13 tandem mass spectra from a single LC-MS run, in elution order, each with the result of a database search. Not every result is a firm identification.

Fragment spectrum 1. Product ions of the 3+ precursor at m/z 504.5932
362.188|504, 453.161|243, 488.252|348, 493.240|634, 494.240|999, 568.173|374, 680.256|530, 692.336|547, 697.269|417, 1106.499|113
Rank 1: unassigned

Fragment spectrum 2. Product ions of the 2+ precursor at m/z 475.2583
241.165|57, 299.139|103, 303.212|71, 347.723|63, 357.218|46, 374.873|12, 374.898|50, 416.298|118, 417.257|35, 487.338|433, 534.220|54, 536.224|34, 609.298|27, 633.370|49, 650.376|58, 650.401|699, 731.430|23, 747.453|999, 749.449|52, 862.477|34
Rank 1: SEGLM[Oxidation]LKR
Probability: 40%
Peak labels: 303.212 (y2), 416.298 (y3), 534.220 (b5), 862.477 (y7)

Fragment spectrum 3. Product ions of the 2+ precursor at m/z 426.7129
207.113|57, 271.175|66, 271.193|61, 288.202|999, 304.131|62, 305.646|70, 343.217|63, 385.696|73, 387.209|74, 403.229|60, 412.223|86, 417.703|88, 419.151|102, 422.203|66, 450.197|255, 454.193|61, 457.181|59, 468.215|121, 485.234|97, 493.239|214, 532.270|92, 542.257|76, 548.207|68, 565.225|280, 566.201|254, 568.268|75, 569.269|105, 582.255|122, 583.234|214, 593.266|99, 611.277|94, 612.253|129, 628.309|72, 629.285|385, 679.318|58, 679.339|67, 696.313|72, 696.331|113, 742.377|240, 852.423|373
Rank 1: not identified

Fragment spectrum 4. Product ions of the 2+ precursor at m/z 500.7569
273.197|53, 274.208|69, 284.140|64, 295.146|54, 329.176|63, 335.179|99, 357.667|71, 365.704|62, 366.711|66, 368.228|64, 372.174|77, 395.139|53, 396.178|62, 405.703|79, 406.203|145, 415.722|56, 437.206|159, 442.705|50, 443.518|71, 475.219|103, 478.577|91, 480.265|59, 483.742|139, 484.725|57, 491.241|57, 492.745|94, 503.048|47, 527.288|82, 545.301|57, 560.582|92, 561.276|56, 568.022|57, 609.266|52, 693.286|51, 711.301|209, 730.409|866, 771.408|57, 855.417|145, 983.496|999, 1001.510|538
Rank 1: no peptide assigned

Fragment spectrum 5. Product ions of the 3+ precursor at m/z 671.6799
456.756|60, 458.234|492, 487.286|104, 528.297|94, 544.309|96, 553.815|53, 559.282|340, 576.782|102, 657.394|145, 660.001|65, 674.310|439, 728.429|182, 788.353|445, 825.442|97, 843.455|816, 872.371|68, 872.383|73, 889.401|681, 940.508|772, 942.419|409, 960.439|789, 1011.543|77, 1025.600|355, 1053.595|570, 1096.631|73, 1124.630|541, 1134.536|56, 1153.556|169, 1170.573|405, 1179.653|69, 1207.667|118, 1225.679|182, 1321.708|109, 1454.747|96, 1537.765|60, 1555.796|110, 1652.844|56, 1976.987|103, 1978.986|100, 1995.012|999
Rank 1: not identified

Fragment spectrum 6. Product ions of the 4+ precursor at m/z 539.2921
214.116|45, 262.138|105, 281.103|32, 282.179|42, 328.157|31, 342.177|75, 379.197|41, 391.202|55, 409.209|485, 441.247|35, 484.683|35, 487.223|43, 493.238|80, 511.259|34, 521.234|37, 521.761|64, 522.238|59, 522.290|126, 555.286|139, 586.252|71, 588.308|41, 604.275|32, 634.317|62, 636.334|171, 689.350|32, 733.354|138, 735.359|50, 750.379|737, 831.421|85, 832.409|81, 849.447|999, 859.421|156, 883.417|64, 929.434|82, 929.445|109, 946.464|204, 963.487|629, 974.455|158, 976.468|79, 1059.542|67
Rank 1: no reliable match
Part of the spectrum fits: LNVNNLFDK (2+, m/z 538.79): 262.138 (y2), 409.209 (y3), 441.247 (b4), 522.290 (y4), 555.286 (b5), 636.334 (y5), 750.379 (y6), 849.447 (y7), 963.487 (y8)

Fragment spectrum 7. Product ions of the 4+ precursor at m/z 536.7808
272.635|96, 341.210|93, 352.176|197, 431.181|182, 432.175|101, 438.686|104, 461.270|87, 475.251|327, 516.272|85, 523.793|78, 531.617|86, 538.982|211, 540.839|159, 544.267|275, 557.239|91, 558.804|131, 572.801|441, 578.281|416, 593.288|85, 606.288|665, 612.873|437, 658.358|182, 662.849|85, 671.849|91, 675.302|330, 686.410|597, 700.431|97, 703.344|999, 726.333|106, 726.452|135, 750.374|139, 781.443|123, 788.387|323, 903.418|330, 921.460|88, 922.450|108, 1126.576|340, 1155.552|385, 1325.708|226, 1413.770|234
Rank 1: RC[Carbamidomethyl]NLMLDKIPTVPMAQEK
Probability: 99%
Modified residues: carbamidomethylation on C2; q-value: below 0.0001; Organism: Flavobacterium johnsoniae
Peak labels: 272.635 (b4^2), 352.176 (y6^2), 431.181 (b3), 475.251 (y4), 516.272 (a4), 544.267 (b4), 557.239 (PMAQE internal), 572.801 (b9^2), 606.288 (y5), 662.849 (b11-18^2), 671.849 (b11^2), 675.302 (b5), 703.344 (y6), 788.387 (b6), 903.418 (b7), 1126.576 (b9-18)

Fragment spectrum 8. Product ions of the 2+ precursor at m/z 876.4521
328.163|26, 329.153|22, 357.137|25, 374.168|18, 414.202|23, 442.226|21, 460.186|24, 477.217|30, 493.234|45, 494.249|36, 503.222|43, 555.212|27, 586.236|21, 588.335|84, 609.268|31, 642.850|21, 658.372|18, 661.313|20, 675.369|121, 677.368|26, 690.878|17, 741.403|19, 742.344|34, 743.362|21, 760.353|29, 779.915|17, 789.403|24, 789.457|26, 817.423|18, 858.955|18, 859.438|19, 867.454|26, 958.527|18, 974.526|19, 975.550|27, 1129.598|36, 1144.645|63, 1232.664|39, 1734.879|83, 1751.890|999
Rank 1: TGNTFSGLWISPDTKK
Probability: 90%
Modified residues: none; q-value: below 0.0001; Organism: Flavobacterium johnsoniae
Peak labels: 357.137 (b4-17), 374.168 (b4), 503.222 (b5-18), 588.335 (y5), 675.369 (y6), 760.353 (b8-18), 817.423 (y15-17^2), 867.454 (parent-18^2), 974.526 (y8), 1144.645 (y10), 1751.890 (parent)

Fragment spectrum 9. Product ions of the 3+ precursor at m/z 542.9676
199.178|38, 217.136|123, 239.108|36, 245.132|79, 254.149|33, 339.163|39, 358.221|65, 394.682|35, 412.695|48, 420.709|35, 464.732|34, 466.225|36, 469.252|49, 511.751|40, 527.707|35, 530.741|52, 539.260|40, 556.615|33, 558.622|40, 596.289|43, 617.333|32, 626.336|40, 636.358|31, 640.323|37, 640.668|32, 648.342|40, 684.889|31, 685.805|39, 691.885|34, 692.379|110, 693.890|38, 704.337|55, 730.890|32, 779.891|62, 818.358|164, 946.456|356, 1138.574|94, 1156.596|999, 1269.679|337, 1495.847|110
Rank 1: MLIIPIKDGENIDR
Probability: 90%
Modified residues: none; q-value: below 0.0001; Organism: Flavobacterium johnsoniae
Peak labels: 217.136 (a2), 245.132 (b2), 464.732 (y8-18^2), 626.336 (y11-18^2), 691.885 (y12^2), 818.358 (y7), 946.456 (y8), 1138.574 (y10-18), 1156.596 (y10), 1269.679 (y11), 1495.847 (y13)

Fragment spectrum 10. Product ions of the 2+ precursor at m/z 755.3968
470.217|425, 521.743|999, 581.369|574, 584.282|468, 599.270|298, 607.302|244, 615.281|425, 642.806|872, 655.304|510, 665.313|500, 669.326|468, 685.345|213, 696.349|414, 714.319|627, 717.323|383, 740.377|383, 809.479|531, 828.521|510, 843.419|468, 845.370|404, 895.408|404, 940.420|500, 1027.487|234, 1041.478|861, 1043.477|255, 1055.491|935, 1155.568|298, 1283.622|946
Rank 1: unidentified

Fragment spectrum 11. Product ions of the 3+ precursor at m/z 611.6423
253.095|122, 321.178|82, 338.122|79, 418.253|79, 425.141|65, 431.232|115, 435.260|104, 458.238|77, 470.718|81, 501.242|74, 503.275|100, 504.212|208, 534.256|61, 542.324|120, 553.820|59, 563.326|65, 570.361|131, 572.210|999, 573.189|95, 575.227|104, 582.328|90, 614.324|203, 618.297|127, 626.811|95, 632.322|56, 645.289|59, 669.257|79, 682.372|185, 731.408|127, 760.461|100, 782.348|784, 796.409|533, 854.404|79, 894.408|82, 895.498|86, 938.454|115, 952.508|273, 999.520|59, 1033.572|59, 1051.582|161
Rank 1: no reliable match

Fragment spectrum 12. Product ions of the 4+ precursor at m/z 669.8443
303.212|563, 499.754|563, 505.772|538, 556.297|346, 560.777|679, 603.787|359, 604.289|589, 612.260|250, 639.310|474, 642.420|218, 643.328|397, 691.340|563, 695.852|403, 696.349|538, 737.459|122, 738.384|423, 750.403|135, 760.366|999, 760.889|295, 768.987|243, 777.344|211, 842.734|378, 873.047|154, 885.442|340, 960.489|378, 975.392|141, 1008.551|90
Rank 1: none found

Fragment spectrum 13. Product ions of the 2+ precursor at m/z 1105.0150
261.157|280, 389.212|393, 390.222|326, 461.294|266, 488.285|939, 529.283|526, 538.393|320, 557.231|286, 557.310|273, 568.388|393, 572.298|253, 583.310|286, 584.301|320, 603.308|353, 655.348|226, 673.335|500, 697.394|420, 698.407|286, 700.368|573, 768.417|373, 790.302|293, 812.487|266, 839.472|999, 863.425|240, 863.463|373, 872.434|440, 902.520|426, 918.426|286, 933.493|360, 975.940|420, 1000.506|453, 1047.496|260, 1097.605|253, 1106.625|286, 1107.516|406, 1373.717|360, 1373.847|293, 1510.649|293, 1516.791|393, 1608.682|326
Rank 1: IFQVDPSEMMLAFQYMMK
Probability: 90%
Modified residues: none; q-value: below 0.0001
Peak labels: 261.157 (b2), 389.212 (b3), 488.285 (b4), 603.308 (b5), 700.368 (b6), 918.426 (y7), 1047.496 (b9)

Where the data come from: The sample comes from Flavobacterium johnsoniae. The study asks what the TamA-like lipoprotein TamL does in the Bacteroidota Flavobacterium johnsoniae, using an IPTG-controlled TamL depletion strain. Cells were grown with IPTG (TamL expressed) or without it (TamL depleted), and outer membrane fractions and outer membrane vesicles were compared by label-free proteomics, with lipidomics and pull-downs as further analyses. Proteolysis: trypsin. The instrument used was timsTOF Pro.